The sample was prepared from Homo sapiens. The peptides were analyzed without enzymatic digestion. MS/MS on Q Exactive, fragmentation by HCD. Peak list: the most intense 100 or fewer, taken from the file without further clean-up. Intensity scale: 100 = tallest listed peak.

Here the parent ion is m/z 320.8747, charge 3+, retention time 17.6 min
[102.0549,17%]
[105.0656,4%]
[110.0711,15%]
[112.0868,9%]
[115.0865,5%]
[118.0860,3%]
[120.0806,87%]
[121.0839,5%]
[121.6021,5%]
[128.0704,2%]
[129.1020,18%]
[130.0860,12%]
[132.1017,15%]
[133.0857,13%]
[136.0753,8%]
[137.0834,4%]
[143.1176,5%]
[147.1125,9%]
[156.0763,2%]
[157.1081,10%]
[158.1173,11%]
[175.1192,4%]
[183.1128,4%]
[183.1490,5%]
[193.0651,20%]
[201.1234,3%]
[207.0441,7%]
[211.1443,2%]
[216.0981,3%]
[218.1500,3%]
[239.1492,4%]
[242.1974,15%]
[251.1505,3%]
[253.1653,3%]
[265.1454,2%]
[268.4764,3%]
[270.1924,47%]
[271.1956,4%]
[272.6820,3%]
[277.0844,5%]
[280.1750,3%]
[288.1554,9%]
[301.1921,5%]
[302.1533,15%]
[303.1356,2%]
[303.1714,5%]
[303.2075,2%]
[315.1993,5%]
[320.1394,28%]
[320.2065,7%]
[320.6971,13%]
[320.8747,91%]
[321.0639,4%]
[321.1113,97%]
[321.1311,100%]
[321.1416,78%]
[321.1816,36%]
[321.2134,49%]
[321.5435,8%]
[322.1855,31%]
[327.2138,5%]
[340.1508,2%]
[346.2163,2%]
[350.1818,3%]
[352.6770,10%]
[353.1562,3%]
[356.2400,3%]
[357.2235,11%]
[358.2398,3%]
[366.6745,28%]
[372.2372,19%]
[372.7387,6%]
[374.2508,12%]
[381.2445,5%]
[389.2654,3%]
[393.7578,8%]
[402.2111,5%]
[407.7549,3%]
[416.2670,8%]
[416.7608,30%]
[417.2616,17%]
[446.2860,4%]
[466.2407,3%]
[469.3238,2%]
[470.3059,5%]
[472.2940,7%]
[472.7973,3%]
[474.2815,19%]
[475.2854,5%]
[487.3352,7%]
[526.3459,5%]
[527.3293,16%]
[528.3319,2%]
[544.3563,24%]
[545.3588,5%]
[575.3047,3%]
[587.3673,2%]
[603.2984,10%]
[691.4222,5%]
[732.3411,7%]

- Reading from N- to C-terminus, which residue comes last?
  It is lysine (K).

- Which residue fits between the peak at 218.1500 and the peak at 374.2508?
  The match is arginine (R): gap 156.1008, residue mass 156.1011.

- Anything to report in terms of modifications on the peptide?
  No reportable modification.

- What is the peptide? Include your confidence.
  RLFGIRAK
Confidence: almost certain

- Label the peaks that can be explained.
  320.87 parent+++, 120.08 immonium F, 270.19 b2+, 544.36 y5+, 474.28 b4+, 372.24 b6++, 129.10 y1-H2O+, 527.33 y5-NH3+, 242.20 a2+, 130.09 y1-NH3+, 374.25 y3+, 357.22 y3-NH3+, 112.09 immonium R-NH3, 147.11 y1+, 487.34 y4+, 372.74 b6++ isotope, 121.08 immonium F isotope, 545.36 y5+ isotope, 315.20 parent-NH3+++, 691.42 y6+, 470.31 y4-NH3+, 327.21 int GIR, 475.29 b4+ isotope, 446.29 a4+, 271.20 b2+ isotope, 407.75 b7++, 356.24 y3-H2O+, 253.17 b2-NH3+, 218.15 y2+, 389.27 a3+, 201.12 y2-NH3+, 272.68 y5++, 469.32 y4-H2O+, 346.22 y6++, 587.37 b5+, 528.33 y5-NH3+ isotope

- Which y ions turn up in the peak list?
  y1, y2, y3, y4, y5 and y6.